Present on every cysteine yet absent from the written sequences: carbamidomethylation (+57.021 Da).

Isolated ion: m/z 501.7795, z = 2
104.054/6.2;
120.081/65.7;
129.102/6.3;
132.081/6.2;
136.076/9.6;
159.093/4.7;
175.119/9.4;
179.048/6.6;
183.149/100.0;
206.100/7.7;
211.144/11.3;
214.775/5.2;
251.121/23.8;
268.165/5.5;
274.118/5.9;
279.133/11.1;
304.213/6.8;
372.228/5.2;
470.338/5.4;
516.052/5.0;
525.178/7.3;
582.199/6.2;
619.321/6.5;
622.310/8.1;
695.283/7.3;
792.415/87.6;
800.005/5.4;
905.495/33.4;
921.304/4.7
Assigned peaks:
* 175.119 = y1+
* 622.310 = y4+
* 792.415 = y6+
* 905.495 = y7+
* 211.144 = b2+
* 268.165 = b3+
* 183.149 = a2+
* 120.081 = imm. F
* 159.093 = imm. W
Peptide candidates: {"PIGLWNFR": 0.98}
PTMs: none | Chemical formula: C49H71N13O10 | Precursor error: -0.2 ppm | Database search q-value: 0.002 | Source protein: Laminin subunit alpha-2 (LAMA2, P24043) | Species: Homo sapiens

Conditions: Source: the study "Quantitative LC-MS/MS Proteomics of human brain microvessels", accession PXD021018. Sample origin: Homo sapiens. Experimental condition: material: brain microvessels; extract: tryptic peptides (FASP). Peptides were generated by digestion with trypsin. Setup: Q Exactive HF, HCD.